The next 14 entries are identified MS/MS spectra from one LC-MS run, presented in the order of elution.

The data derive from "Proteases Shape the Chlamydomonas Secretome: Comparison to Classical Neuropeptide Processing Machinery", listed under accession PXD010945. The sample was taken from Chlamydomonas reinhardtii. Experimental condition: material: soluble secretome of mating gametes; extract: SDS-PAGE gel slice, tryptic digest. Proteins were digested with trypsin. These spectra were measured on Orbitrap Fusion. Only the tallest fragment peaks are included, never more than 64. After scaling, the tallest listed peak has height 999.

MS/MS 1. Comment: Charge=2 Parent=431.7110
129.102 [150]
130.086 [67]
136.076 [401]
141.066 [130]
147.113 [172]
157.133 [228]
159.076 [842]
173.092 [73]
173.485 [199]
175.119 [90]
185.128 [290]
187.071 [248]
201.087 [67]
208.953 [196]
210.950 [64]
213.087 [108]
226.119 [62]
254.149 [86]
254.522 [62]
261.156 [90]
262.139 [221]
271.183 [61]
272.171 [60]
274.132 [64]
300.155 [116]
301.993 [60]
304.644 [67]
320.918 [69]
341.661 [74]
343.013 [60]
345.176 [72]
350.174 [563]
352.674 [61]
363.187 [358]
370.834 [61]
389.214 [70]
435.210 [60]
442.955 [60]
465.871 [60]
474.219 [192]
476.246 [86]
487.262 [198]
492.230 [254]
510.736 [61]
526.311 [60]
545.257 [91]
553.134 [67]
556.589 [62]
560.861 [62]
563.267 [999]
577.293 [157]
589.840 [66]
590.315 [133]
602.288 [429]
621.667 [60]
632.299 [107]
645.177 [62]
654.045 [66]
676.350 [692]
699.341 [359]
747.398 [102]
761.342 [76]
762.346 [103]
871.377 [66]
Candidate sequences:
#1 DALAETDK (99%)
Intensity explained: 49%
Bond coverage: 6 of 7
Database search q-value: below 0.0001
Fragment ions: 147.113 (y1), 262.139 (y2), 363.187 (y3), 492.230 (y4), 563.267 (y5), 676.350 (y6), 187.071 (b2), 300.155 (b3), 129.102 (y1-H2O), 130.086 (y1-NH3), 345.176 (y3-H2O), 474.219 (y4-H2O), 545.257 (y5-H2O), 159.076 (a2), 157.133 (AL-CO internal), 173.092 (AE-CO internal), 185.128 (AL internal), 201.087 (AE internal)

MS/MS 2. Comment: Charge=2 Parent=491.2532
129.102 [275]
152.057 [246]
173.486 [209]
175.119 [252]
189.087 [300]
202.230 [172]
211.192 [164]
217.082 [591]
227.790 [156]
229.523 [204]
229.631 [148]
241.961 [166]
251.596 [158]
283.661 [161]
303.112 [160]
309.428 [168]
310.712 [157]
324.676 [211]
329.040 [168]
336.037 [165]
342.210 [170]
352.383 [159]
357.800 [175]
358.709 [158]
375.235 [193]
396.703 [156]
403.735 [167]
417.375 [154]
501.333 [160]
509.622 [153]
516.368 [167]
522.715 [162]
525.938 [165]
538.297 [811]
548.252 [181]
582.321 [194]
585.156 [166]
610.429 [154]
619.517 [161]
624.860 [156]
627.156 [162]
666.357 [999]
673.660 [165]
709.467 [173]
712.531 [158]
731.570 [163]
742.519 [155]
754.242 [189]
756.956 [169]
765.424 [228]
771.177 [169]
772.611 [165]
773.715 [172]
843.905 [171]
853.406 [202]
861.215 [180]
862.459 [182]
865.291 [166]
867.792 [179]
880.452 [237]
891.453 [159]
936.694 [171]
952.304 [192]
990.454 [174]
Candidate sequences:
#1 TDVQYTVR (99%)
Intensity explained: 29%
Bond coverage: 6 of 7
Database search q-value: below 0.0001
Fragment ions: 175.119 (y1), 375.235 (y3), 538.297 (y4), 666.357 (y5), 765.424 (y6), 880.452 (y7), 217.082 (b2), 324.676 (y5-H2O++), 189.087 (a2)

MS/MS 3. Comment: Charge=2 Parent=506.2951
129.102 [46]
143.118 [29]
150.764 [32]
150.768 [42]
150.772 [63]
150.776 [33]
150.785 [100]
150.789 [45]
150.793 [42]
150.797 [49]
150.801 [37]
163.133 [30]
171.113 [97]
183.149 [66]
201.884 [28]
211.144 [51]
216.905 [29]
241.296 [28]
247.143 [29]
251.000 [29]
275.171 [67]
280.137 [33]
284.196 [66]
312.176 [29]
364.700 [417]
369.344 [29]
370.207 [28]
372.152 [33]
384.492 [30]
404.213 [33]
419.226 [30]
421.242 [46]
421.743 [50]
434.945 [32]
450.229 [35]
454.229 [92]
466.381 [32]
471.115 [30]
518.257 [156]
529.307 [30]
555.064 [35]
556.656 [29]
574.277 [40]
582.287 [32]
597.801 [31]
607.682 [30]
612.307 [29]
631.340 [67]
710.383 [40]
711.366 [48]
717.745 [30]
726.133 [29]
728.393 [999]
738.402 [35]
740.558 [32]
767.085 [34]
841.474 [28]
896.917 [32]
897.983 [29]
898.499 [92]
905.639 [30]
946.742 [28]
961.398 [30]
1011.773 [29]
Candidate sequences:
#1 LGIPLNEQK (99%)
Intensity explained: 62%
Bond coverage: 7 of 8
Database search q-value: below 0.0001
Fragment ions: 275.171 (y2), 404.213 (y3), 518.257 (y4), 631.340 (y5), 728.393 (y6), 364.700 (y6++), 841.474 (y7), 421.242 (y7++), 898.499 (y8), 171.113 (b2), 284.196 (b3), 129.102 (y1-H2O), 710.383 (y6-H2O), 711.366 (y6-NH3), 143.118 (a2), 183.149 (IP-CO internal), 211.144 (IP internal), 372.152 (NEQ internal), 454.229 (PLNE internal), 582.287 (PLNEQ internal)

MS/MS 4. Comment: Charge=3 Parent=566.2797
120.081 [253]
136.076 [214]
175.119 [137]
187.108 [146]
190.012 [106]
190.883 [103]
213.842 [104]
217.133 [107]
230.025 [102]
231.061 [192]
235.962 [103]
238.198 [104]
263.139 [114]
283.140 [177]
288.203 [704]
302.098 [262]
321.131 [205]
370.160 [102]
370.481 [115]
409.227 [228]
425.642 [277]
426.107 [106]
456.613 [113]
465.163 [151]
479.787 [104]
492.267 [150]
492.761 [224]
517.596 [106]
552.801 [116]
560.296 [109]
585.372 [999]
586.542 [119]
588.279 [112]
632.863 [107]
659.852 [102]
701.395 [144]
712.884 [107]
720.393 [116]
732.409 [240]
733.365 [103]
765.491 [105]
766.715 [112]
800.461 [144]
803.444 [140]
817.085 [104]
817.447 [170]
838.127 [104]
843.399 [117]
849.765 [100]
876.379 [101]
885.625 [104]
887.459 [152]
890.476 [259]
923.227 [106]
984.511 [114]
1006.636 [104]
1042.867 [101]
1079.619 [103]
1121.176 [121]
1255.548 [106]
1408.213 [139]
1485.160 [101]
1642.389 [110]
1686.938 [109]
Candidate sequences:
#1 DDAYLTQSAM(+15.99)PTVLR (99%)
Intensity explained: 35%
Bond coverage: 10 of 14
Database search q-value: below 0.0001
Fragment ions: 175.119 (y1), 288.203 (y2), 585.372 (y5), 732.409 (y6), 803.444 (y7), 890.476 (y8), 560.296 (y10++), 231.061 (b2), 302.098 (b3), 465.163 (b4), 876.379 (b8-H2O), 136.076 (imm Y)

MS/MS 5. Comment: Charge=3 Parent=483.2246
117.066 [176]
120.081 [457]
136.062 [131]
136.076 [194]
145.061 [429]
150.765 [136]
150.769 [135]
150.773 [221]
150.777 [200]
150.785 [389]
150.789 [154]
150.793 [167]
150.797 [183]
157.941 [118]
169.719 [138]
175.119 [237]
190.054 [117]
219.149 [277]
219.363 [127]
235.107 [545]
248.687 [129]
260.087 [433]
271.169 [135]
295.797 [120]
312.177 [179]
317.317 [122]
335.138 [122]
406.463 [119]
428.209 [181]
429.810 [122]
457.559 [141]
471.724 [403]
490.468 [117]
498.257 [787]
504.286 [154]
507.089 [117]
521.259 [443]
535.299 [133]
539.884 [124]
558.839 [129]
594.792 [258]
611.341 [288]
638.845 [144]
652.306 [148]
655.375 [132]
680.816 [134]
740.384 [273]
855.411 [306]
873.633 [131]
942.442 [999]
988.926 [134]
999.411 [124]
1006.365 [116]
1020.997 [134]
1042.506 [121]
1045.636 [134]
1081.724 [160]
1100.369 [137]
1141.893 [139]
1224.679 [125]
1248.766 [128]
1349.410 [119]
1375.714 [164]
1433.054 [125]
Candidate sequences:
#1 SGDFVSDEIWHR (99%)
Intensity explained: 46%
Bond coverage: 11 of 11
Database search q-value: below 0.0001
Fragment ions: 175.119 (y1), 312.177 (y2), 498.257 (y3), 611.341 (y4), 740.384 (y5), 855.411 (y6), 428.209 (y6++), 942.442 (y7), 471.724 (y7++), 521.259 (y8++), 594.792 (y9++), 652.306 (y10++), 680.816 (y11++), 145.061 (b2), 260.087 (b3), 117.066 (a2), 120.081 (imm F)

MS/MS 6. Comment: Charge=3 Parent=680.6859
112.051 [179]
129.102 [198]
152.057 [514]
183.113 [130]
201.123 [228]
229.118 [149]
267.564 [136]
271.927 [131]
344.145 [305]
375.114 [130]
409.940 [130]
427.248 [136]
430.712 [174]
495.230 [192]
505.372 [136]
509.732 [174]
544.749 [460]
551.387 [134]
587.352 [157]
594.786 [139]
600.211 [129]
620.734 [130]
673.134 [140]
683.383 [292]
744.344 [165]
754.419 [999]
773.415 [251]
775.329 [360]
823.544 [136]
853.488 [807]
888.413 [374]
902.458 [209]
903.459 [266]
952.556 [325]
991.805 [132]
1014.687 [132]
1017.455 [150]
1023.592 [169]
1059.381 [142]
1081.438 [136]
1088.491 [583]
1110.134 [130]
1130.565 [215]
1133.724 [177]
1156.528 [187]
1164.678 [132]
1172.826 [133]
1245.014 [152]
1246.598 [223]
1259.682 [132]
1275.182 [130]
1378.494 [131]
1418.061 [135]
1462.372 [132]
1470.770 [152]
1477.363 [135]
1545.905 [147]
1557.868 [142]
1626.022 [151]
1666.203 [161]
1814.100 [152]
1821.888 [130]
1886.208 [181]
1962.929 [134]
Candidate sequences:
#1 AAMKEEDLEAVVANTHALK (90%)
Intensity explained: 36%
Bond coverage: 7 of 18
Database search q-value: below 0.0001
Fragment ions: 683.383 (y6), 754.419 (y7), 853.488 (y8), 427.248 (y8++), 952.556 (y9), 1023.592 (y10), 775.329 (b7), 888.413 (b8), 1017.455 (b9), 1088.491 (b10), 544.749 (b10++), 129.102 (y1-H2O)

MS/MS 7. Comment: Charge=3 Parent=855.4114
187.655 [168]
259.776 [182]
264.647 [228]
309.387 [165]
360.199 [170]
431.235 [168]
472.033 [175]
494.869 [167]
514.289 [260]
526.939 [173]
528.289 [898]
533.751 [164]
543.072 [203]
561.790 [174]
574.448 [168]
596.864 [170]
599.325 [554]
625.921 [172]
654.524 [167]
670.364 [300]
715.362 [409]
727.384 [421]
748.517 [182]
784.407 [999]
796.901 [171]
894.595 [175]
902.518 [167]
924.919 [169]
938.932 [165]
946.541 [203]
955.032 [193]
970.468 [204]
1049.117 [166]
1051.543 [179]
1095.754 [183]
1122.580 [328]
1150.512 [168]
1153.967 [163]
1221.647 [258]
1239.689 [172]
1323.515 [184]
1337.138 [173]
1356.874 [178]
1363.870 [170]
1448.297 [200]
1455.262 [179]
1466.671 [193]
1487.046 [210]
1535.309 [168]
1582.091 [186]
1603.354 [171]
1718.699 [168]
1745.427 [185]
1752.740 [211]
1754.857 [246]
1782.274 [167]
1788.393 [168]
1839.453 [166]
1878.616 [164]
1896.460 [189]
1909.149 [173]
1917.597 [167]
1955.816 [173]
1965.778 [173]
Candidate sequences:
#1 TGLELLEHSAAVEEDGEGGAAPAAGGR (90%)
Intensity explained: 37%
Bond coverage: 12 of 26
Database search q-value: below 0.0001
Fragment ions: 360.199 (y4), 431.235 (y5), 528.289 (y6), 264.647 (y6++), 599.325 (y7), 670.364 (y8), 727.384 (y9), 784.407 (y10), 970.468 (y12), 514.289 (b5), 1051.543 (b10), 1122.580 (b11), 561.790 (b11++), 1221.647 (b12), 938.932 (b19-H2O++)

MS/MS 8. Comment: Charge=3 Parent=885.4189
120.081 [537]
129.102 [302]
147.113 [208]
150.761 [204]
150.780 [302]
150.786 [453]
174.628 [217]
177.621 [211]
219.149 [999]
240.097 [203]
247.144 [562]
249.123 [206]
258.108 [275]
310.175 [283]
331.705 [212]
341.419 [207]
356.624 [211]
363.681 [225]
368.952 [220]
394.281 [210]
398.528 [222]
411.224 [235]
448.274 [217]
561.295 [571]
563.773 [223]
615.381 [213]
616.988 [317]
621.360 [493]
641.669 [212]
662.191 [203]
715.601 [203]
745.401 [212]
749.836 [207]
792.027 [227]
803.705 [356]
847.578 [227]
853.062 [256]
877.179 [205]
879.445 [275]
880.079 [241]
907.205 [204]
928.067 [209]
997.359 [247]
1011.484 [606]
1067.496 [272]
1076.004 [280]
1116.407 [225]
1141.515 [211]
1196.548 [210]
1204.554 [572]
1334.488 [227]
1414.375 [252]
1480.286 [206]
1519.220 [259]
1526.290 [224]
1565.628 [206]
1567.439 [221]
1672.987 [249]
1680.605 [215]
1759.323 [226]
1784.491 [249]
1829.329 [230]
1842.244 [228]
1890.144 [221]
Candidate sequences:
#1 VFEQEGWHYELDNKEEPLTYK (90%)
Intensity explained: 35%
Bond coverage: 9 of 20
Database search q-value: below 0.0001
Fragment ions: 147.113 (y1), 310.175 (y2), 411.224 (y3), 621.360 (y5), 879.445 (y7), 561.295 (y9++), 1011.484 (y16++), 1076.004 (y17++), 1204.554 (y19++), 247.144 (b2), 129.102 (y1-H2O), 1067.496 (y17-NH3++), 219.149 (a2), 120.081 (imm F)

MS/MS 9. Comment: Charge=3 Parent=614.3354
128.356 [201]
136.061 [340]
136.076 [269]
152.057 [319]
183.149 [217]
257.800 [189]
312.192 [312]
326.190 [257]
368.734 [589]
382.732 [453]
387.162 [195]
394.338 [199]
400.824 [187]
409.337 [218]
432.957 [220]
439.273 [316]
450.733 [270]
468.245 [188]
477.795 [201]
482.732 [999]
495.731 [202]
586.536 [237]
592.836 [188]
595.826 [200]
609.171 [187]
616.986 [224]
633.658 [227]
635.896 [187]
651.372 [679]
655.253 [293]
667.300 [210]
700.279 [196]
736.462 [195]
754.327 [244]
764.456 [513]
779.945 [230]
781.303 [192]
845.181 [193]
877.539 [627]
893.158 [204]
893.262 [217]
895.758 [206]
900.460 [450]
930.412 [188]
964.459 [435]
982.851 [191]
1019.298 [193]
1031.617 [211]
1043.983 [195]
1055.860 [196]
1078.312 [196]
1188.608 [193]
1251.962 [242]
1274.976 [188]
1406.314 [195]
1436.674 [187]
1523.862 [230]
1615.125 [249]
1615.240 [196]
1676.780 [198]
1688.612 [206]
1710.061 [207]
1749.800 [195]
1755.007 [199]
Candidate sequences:
#1 FLRPHLIPLVDAM(+15.99)M(+15.99)R (90%)
Intensity explained: 34%
Bond coverage: 5 of 14
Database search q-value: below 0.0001
Fragment ions: 655.253 (y5), 754.327 (y6), 964.459 (y8), 482.732 (y8++), 651.372 (b5), 326.190 (b5++), 764.456 (b6), 382.732 (b6++), 877.539 (b7), 439.273 (b7++), 900.460 (y8-CH4SO), 450.733 (y8-CH4SO++), 736.462 (a6)

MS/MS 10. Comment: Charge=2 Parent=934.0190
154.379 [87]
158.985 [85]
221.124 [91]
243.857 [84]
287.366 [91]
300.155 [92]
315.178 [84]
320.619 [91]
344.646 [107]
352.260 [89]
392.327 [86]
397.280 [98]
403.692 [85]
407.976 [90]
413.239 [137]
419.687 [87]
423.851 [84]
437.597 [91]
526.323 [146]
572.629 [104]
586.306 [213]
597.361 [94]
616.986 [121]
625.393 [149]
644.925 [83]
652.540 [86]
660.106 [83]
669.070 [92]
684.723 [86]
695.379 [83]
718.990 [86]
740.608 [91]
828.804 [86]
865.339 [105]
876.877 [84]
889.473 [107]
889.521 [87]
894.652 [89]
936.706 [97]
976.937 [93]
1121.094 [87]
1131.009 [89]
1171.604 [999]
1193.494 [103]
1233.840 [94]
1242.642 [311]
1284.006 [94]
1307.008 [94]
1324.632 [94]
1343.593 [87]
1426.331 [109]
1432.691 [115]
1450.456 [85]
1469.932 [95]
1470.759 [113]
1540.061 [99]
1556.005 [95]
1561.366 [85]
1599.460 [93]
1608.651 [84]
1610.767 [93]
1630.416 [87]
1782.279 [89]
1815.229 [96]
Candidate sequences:
#1 VLLAEVAPGQGETLASGVR (90%)
Intensity explained: 32%
Bond coverage: 5 of 18
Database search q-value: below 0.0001
Fragment ions: 889.473 (y9), 1171.604 (y12), 586.306 (y12++), 1242.642 (y13), 1470.759 (y15), 397.280 (b4), 526.323 (b5), 625.393 (b6), 300.155 (AEV internal), 413.239 (LAEV internal)

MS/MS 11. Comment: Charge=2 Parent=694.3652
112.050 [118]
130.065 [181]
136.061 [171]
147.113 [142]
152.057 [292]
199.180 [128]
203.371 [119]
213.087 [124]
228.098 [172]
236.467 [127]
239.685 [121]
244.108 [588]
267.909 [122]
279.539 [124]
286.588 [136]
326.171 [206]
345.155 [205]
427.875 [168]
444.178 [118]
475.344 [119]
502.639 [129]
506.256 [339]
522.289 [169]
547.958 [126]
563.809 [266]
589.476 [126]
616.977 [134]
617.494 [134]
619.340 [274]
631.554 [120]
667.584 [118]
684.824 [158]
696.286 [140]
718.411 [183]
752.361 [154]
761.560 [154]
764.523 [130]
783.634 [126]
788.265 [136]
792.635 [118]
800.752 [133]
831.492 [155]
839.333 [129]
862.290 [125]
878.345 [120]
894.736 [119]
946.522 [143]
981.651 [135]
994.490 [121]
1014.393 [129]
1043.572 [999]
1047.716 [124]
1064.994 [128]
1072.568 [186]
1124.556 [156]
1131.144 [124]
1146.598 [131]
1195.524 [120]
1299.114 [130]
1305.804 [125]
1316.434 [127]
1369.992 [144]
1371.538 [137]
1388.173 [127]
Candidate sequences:
#1 GWTPDLVLASNSK (99%)
Intensity explained: 34%
Bond coverage: 8 of 12
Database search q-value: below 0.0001
Fragment ions: 147.113 (y1), 506.256 (y5), 619.340 (y6), 718.411 (y7), 831.492 (y8), 946.522 (y9), 1043.572 (y10), 522.289 (y10++), 244.108 (b2), 345.155 (b3), 563.809 (y11-H2O++), 326.171 (PDL internal)

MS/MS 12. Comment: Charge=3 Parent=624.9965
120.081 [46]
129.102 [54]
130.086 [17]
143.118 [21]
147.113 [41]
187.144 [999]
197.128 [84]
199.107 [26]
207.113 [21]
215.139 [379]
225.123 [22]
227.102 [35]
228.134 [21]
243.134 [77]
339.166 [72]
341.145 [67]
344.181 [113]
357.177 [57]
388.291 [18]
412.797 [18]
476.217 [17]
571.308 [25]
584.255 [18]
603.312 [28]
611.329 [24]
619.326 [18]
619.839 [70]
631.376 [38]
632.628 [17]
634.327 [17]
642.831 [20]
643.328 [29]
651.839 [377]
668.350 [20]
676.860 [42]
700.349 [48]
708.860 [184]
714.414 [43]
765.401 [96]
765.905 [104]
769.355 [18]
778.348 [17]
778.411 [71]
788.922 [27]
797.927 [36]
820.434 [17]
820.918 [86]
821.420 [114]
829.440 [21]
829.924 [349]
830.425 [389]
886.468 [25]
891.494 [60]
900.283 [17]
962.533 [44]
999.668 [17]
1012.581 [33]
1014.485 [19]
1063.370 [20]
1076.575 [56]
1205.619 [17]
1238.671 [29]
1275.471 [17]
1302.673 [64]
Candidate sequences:
#1 TLEINPENAIM(+15.99)NELKK (99%)
Intensity explained: 92%
Bond coverage: 13 of 15
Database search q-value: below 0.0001
Fragment ions: 147.113 (y1), 388.291 (y3), 631.376 (y5), 778.411 (y6), 891.494 (y7), 962.533 (y8), 1076.575 (y9), 1205.619 (y10), 603.312 (y10++), 1302.673 (y11), 651.839 (y11++), 708.860 (y12++), 765.401 (y13++), 829.924 (y14++), 886.468 (y15++), 215.139 (b2), 344.181 (b3), 571.308 (b5), 129.102 (y1-H2O), 130.086 (y1-NH3), 714.414 (y6-CH4SO), 1012.581 (y9-CH4SO), 1238.671 (y11-CH4SO), 619.839 (y11-CH4SO++), 642.831 (y11-H2O++), 643.328 (y11-NH3++), 676.860 (y12-CH4SO++), 700.349 (y12-NH3++), 797.927 (y14-CH4SO++), 820.918 (y14-H2O++), 197.128 (b2-H2O), 187.144 (a2), 619.326 (parent-NH3+++), 199.107 (PE-CO internal), 225.123 (LE-H2O internal), 227.102 (PE internal), 228.134 (IN internal), 243.134 (LE internal), 339.166 (EIN-H2O internal), 341.145 (NPE internal), 357.177 (EIN internal), 765.905 (y13++ iso1), 821.420 (y14-H2O++ iso1), 830.425 (y14++ iso1)

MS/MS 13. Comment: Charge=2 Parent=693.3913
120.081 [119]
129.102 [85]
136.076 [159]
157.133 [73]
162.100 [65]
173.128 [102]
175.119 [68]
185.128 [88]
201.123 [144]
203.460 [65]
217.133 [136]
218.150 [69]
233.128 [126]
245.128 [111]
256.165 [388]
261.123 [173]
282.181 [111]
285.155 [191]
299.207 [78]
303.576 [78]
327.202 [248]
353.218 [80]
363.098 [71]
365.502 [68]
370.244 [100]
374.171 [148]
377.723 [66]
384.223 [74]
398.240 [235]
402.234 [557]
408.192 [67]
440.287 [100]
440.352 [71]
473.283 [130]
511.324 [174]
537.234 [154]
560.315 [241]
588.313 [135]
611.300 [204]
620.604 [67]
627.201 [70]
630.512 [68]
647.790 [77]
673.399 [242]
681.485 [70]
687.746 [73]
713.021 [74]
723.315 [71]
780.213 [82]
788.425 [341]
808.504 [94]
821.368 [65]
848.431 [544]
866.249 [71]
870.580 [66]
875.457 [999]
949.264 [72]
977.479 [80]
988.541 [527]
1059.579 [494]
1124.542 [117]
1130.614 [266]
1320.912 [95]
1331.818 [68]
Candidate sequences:
#1 AALAALSDLSGLQR (99%)
Intensity explained: 49%
Bond coverage: 9 of 13
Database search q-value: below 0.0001
Fragment ions: 175.119 (y1), 473.283 (y4), 560.315 (y5), 673.399 (y6), 788.425 (y7), 875.457 (y8), 988.541 (y9), 1059.579 (y10), 1130.614 (y11), 256.165 (b3), 327.202 (b4), 398.240 (b5), 511.324 (b6), 299.207 (a4), 370.244 (a5), 157.133 (AL-CO internal), 173.128 (LS-CO internal), 185.128 (AL internal), 201.123 (LS internal)

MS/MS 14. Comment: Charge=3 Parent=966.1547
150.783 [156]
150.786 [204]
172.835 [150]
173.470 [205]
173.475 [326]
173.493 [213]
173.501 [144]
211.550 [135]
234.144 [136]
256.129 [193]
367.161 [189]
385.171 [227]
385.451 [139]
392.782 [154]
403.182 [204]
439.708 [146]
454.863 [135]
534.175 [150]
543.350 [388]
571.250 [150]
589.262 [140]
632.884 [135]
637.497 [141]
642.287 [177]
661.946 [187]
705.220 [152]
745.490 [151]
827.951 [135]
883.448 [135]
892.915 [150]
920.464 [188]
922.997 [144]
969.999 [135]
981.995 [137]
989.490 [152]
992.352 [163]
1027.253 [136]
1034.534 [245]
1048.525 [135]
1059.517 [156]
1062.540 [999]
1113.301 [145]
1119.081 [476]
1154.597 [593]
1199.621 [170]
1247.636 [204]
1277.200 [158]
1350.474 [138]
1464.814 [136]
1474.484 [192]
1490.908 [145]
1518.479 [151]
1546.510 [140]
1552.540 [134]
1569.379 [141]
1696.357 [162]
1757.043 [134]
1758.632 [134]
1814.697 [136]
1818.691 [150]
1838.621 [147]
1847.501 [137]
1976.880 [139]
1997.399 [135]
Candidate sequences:
#1 ETTAWALGQVFEQVHGAEAEGAAPIVSK (90%)
Intensity explained: 35%
Bond coverage: 9 of 27
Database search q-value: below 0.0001
Fragment ions: 234.144 (y2), 543.350 (y5), 1199.621 (y13), 920.464 (y18++), 969.999 (y19++), 1062.540 (y21++), 1119.081 (y22++), 1154.597 (y23++), 1247.636 (y24++), 403.182 (b4), 589.262 (b5), 385.171 (b4-H2O), 571.250 (b5-H2O), 642.287 (b6-H2O)